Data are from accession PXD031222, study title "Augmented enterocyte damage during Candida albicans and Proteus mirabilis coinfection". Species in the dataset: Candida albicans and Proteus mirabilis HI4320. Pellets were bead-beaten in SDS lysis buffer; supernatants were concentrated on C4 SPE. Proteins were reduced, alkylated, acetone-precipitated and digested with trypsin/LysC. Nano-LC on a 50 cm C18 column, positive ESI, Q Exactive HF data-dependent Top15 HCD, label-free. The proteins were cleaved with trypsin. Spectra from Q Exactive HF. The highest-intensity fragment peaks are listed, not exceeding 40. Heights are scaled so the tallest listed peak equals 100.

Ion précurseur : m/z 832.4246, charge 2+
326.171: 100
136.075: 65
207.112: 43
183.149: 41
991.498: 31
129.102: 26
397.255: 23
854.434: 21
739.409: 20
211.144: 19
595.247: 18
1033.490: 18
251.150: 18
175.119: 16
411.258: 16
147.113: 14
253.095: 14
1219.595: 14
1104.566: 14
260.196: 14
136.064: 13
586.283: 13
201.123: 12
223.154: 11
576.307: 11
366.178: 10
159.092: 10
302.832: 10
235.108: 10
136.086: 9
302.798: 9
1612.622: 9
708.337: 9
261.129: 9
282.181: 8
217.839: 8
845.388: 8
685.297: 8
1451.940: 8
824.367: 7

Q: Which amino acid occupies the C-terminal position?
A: K, lysine.

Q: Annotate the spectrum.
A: y1 = 147.11 | y2 = 260.20 | y3 = 397.26 | y6 = 739.41 | y7 = 854.43 | y8 = 991.50 | y9 = 1104.57 | y10 = 1219.60 | b2 = 235.11 | y1-H2O = 129.10 | a2 = 207.11 | internal PLD = 326.17 | internal DIH = 366.18 | imm. Y = 136.08

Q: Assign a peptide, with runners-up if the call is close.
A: AYPLDIHDVQDHLK, probability 99%